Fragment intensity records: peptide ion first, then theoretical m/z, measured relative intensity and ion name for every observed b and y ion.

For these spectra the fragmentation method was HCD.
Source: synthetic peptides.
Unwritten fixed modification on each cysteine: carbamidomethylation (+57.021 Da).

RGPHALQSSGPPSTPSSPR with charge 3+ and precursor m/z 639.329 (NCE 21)
m=260.143 h=15 = b5++
m=272.148 h=37 = y5++
m=272.172 h=37 = y2+
m=316.685 h=52 = b6++
m=359.204 h=12 = y3+
m=380.714 h=210 = b7++
m=414.714 h=23 = y8++
m=424.230 h=121 = b8++
m=446.236 h=12 = y4+
m=448.242 h=58 = b4+
m=463.241 h=1000 = y9++
m=467.746 h=137 = b9++
m=491.751 h=211 = y10++
m=496.257 h=456 = b10++
m=519.279 h=50 = b5+
m=535.267 h=38 = y11++
m=543.289 h=270 = y5+
m=544.783 h=258 = b11++
m=578.783 h=80 = y12++
m=593.310 h=77 = b12++
m=632.363 h=99 = b6+
m=636.826 h=116 = b13++
m=642.813 h=103 = y13++
m=644.336 h=75 = y6+
m=687.350 h=236 = b14++
m=699.355 h=27 = y14++
m=731.368 h=42 = y7+
m=734.873 h=22 = y15++
m=760.421 h=64 = b7+
m=822.908 h=35 = b17++
m=828.421 h=324 = y8+
m=847.453 h=35 = b8+
m=925.474 h=258 = y9+
m=934.485 h=125 = b9+
m=982.495 h=142 = y10+
m=991.507 h=428 = b10+
m=1069.527 h=65 = y11+
m=1156.559 h=90 = y12+
m=1284.618 h=19 = y13+
m=1373.692 h=19 = b14+

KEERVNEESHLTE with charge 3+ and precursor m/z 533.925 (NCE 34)
m=148.060 h=442 = y1+
m=249.108 h=1000 = y2+
m=258.145 h=18 = b2+
m=272.148 h=14 = b4++
m=321.682 h=14 = b5++
m=362.192 h=38 = y3+
m=378.704 h=13 = b6++
m=387.187 h=12 = b3+
m=443.225 h=21 = b7++
m=507.746 h=55 = b8++
m=551.262 h=182 = b9++
m=586.283 h=25 = y5+
m=607.294 h=13 = y10++
m=619.792 h=764 = b10++
m=671.815 h=84 = y11++
m=676.334 h=143 = b11++
m=715.326 h=19 = y6+
m=726.857 h=19 = b12++
m=736.337 h=164 = y12++
m=756.400 h=9 = b6+
m=844.368 h=25 = y7+
m=885.442 h=9 = b7+
m=958.411 h=5 = y8+
m=1014.485 h=27 = b8+
m=1057.480 h=8 = y9+
m=1101.517 h=67 = b9+
m=1238.576 h=8 = b10+

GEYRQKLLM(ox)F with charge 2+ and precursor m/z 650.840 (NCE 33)
m=166.086 h=369 = y1+
m=187.071 h=249 = b2+
m=313.122 h=1000 = y2+
m=426.206 h=138 = y3+
m=438.240 h=448 = b7++
m=494.782 h=501 = b8++
m=506.236 h=225 = b4+
m=557.807 h=319 = y8++
m=568.300 h=247 = b9++
m=634.294 h=138 = b5+
m=762.389 h=803 = b6+
m=875.473 h=889 = b7+
m=988.557 h=859 = b8+

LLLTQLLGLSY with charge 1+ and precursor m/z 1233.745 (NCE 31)
m=227.175 h=95 = b2+
m=269.113 h=22 = y2+
m=340.259 h=140 = b3+
m=441.307 h=75 = b4+
m=569.366 h=647 = b5+
m=682.450 h=1000 = b6+
m=793.445 h=49 = y7+
m=795.534 h=433 = b7+
m=852.555 h=893 = b8+
m=894.493 h=41 = y8+
m=965.639 h=485 = b9+
m=1052.671 h=157 = b10+

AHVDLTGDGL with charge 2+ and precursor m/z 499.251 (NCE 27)
m=132.102 h=560 = y1+
m=189.123 h=845 = y2+
m=209.103 h=270 = b2+
m=304.150 h=90 = y3+
m=308.172 h=260 = b3+
m=319.169 h=85 = b6++
m=361.172 h=54 = y4+
m=405.193 h=102 = b8++
m=423.199 h=248 = b4+
m=433.704 h=52 = b9++
m=462.219 h=93 = y5+
m=536.283 h=536 = b5+
m=637.330 h=615 = b6+
m=694.352 h=251 = b7+
m=809.379 h=753 = b8+
m=866.400 h=1000 = b9+

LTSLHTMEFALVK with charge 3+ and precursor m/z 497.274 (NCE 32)
m=147.113 h=1000 = y1+
m=215.139 h=432 = b2+
m=246.181 h=252 = y2+
m=538.284 h=429 = y9++
m=577.371 h=188 = y5+
m=638.342 h=257 = y11++
m=688.866 h=439 = y12++
m=706.413 h=157 = y6+
m=837.454 h=172 = y7+
m=938.502 h=335 = y8+
m=1075.560 h=160 = y9+
m=1131.550 h=150 = b10+

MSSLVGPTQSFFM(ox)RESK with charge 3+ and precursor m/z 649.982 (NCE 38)
m=147.113 h=509 = y1+
m=219.080 h=787 = b2+
m=234.145 h=797 = y2+
m=306.112 h=649 = b3+
m=363.187 h=192 = y3+
m=407.200 h=74 = y6++
m=419.196 h=115 = b4+
m=519.289 h=672 = y4+
m=588.279 h=107 = y9++
m=638.803 h=124 = y10++
m=666.324 h=326 = y5+
m=687.330 h=442 = y11++
m=715.840 h=1000 = y12++
m=765.375 h=217 = y13++
m=813.392 h=437 = y6+
m=960.461 h=397 = y7+
m=1047.493 h=810 = y8+
m=1175.551 h=231 = y9+
m=1276.599 h=198 = y10+
m=1373.652 h=79 = y11+
m=1430.673 h=111 = y12+

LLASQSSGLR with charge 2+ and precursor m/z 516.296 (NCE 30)
m=175.119 h=38 = y1+
m=227.175 h=397 = b2+
m=288.203 h=13 = y2+
m=298.213 h=63 = b3+
m=324.177 h=18 = y6++
m=345.224 h=23 = y3+
m=367.693 h=20 = y7++
m=385.245 h=15 = b4+
m=403.212 h=22 = y8++
m=432.257 h=58 = y4+
m=459.754 h=25 = y9++
m=513.303 h=5 = b5+
m=519.289 h=214 = y5+
m=647.347 h=121 = y6+
m=734.379 h=396 = y7+
m=805.416 h=1000 = y8+
m=918.500 h=88 = y9+

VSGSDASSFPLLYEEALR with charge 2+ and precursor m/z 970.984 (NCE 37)
m=175.119 h=224 = y1+
m=187.108 h=99 = b2+
m=244.129 h=13 = b3+
m=288.203 h=50 = y2+
m=331.161 h=12 = b4+
m=359.240 h=153 = y3+
m=446.188 h=39 = b5+
m=488.283 h=166 = y4+
m=517.225 h=26 = b6+
m=552.308 h=9 = y9++
m=604.257 h=6 = b7+
m=617.325 h=115 = y5+
m=780.389 h=218 = y6+
m=838.358 h=7 = b9+
m=893.473 h=139 = y7+
m=1006.557 h=70 = y8+
m=1103.609 h=1000 = y9+
m=1250.678 h=204 = y10+
m=1337.710 h=208 = y11+
m=1424.742 h=234 = y12+
m=1495.779 h=88 = y13+
m=1610.806 h=41 = y14+
m=1697.838 h=7 = y15+
m=1754.859 h=17 = y16+
m=1841.892 h=6 = y17+

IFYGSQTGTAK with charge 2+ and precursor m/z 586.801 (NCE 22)
m=147.113 h=12 = y1+
m=218.150 h=16 = y2+
m=261.160 h=653 = b2+
m=319.198 h=8 = y3+
m=376.219 h=21 = y4+
m=424.223 h=82 = b3+
m=456.725 h=295 = y9++
m=477.267 h=31 = y5+
m=481.245 h=21 = b4+
m=530.259 h=130 = y10++
m=568.277 h=9 = b5+
m=605.325 h=28 = y6+
m=692.357 h=67 = y7+
m=696.335 h=8 = b6+
m=749.379 h=323 = y8+
m=797.383 h=5 = b7+
m=854.404 h=2 = b8+
m=912.442 h=1000 = y9+
m=955.452 h=5 = b9+
m=1026.489 h=5 = b10+
m=1059.510 h=99 = y10+

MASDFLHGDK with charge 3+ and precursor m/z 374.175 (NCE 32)
m=147.113 h=299 = y1+
m=203.085 h=113 = b2+
m=228.614 h=54 = y4++
m=262.140 h=105 = y2+
m=319.161 h=709 = y3+
m=358.690 h=184 = y6++
m=416.203 h=105 = y7++
m=456.220 h=1000 = y4+
m=459.719 h=223 = y8++
m=495.238 h=43 = y9++
m=569.304 h=385 = y5+
m=716.373 h=438 = y6+
m=831.400 h=378 = y7+
m=918.432 h=251 = y8+

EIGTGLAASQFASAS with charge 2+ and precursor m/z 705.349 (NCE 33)
m=106.050 h=330 = y1+
m=177.087 h=537 = y2+
m=243.134 h=197 = b2+
m=264.119 h=124 = y3+
m=300.155 h=89 = b3+
m=458.225 h=111 = b5+
m=571.309 h=124 = b6+
m=642.346 h=203 = b7+
m=713.383 h=183 = b8+
m=928.473 h=454 = b10+
m=1075.542 h=1000 = b11+

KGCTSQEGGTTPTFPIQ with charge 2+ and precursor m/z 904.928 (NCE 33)
m=147.076 h=613 = y1+
m=260.160 h=192 = y2+
m=357.213 h=1000 = y3+
m=447.202 h=24 = b4+
m=503.717 h=10 = b10++
m=504.282 h=150 = y4+
m=534.234 h=20 = b5+
m=554.240 h=15 = b11++
m=653.291 h=12 = b13++
m=662.293 h=48 = b6+
m=702.382 h=99 = y6+
m=775.351 h=28 = b15++
m=791.335 h=90 = b7+
m=848.357 h=23 = b8+
m=904.477 h=279 = y8+
m=1006.426 h=72 = b10+
m=1107.474 h=235 = b11+
m=1204.526 h=14 = b12+
m=1305.574 h=52 = b13+
m=1452.642 h=108 = b14+

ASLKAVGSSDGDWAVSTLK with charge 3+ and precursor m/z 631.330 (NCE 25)
m=147.113 h=88 = y1+
m=159.076 h=70 = b2+
m=260.197 h=63 = y2+
m=357.711 h=28 = b8++
m=361.245 h=103 = y3+
m=400.255 h=38 = b4+
m=402.734 h=260 = y7++
m=448.277 h=500 = y4+
m=458.740 h=70 = b10++
m=460.248 h=35 = y8++
m=471.293 h=77 = b5+
m=487.251 h=37 = b11++
m=488.759 h=13 = y9++
m=544.765 h=99 = b12++
m=547.345 h=609 = y5+
m=570.361 h=306 = b6+
m=589.788 h=26 = y11++
m=618.382 h=1000 = y6+
m=627.382 h=99 = b7+
m=637.804 h=150 = b13++
m=661.815 h=17 = y13++
m=673.323 h=125 = b14++
m=714.414 h=120 = b8+
m=722.857 h=18 = b15++
m=766.373 h=9 = b16++
m=801.446 h=65 = b9+
m=804.461 h=393 = y7+
m=810.915 h=29 = y16++
m=867.457 h=33 = y17++
m=910.973 h=13 = y18++
m=916.473 h=70 = b10+
m=919.488 h=106 = y8+
m=973.495 h=29 = b11+
m=976.510 h=165 = y9+
m=1088.522 h=330 = b12+
m=1091.537 h=79 = y10+
m=1178.569 h=17 = y11+
m=1345.638 h=8 = b14+